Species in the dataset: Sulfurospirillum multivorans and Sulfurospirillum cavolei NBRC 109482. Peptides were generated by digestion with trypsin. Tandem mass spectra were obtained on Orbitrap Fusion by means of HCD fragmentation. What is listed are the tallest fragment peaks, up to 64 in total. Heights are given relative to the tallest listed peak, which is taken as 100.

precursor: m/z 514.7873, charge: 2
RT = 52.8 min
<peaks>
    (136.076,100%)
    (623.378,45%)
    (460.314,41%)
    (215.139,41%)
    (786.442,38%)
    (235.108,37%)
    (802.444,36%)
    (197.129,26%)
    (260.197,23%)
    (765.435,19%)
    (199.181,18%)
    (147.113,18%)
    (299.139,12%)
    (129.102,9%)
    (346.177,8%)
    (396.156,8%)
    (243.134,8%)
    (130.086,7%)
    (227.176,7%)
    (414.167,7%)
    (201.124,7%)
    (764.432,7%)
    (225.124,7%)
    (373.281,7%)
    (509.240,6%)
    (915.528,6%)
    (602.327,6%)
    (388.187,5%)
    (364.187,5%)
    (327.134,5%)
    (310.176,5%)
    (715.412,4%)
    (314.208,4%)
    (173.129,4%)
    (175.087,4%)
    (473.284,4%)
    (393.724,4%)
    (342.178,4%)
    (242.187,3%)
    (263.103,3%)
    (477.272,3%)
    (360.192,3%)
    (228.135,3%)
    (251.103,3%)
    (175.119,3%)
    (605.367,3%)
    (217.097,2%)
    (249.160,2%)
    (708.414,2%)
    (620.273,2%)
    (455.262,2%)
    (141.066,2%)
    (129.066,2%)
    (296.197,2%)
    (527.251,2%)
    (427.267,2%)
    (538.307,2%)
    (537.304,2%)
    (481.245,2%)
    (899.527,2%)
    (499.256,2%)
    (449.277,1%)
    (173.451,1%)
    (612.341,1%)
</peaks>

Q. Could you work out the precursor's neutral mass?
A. Take the m/z, subtract 1.00728, multiply what remains by 2, and you get 1027.560 Da.

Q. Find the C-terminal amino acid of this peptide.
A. That is lysine (K).

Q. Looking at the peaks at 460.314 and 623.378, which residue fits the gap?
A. The step is 163.064; tyrosine (Y) has residue mass 163.063 and matches it.

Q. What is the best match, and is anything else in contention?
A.
* ELYYSILK (prob. 0.99)

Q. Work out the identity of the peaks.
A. 129.102: y1-H2O+ | 130.086: y1-NH3+ | 136.076: Imm-Y | 147.113: y1+ | 173.129: int. SI-CO | 199.181: int. IL-CO | 201.124: int. SI | 215.139: a2+ | 225.124: b2-H2O+ | 227.176: int. IL | 242.187: y2-H2O+ | 243.134: b2+ | 251.103: int. YS | 260.197: y2+ | 296.197: int. SIL-H2O | 299.139: int. YY-CO | 314.208: int. SIL | 327.134: int. YY | 346.177: int. YSI-H2O | 364.187: int. YSI | 373.281: y3+ | 388.187: b3-H2O+ | 393.724: y6++ | 396.156: int. YYS-H2O | 414.167: int. YYS | 460.314: y4+ | 477.272: int. YSIL | 527.251: int. LYYS | 605.367: y5-H2O+ | 623.378: y5+ | 786.442: y6+ | 899.527: y7+

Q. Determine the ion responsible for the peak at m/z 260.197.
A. Peak m/z 260.197 -> y2+: the last 2 residues (LK), charge 1+.

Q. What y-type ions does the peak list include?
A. y1, y2, y3, y4, y5, y6 and y7.